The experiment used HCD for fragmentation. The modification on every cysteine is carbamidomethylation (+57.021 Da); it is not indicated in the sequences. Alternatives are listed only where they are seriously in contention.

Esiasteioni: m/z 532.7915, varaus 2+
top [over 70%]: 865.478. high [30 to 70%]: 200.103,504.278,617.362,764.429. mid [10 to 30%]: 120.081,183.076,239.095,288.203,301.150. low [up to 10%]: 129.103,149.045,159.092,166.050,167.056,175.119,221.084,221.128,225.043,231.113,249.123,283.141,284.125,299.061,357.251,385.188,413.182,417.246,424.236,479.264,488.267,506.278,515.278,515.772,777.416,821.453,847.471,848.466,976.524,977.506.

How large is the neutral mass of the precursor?
1063.568 Da, found by subtracting 1.00728 from the m/z and multiplying the difference by 2.

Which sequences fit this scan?
1. AQTFLSEIR	99%

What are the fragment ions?
- 175.119: y1
- 288.203: y2
- 417.246: y3
- 504.278: y4
- 617.362: y5
- 764.429: y6
- 865.478: y7
- 200.103: b2
- 301.150: b3
- 847.471: y7-H2O
- 424.236: y7-H2O 2+
- 488.267: y8-H2O 2+
- 183.076: b2-NH3
- 283.141: b3-H2O
- 284.125: b3-NH3
- 221.128: int TF-CO
- 231.113: int TF-H2O
- 249.123: int TF
- 120.081: imm(F)

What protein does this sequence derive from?
Single-stranded DNA-binding protein 2 (SSBP2, P81877), residues 39 to 47 (other genes whose proteins hold it: 2).

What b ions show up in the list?
b2 and b3.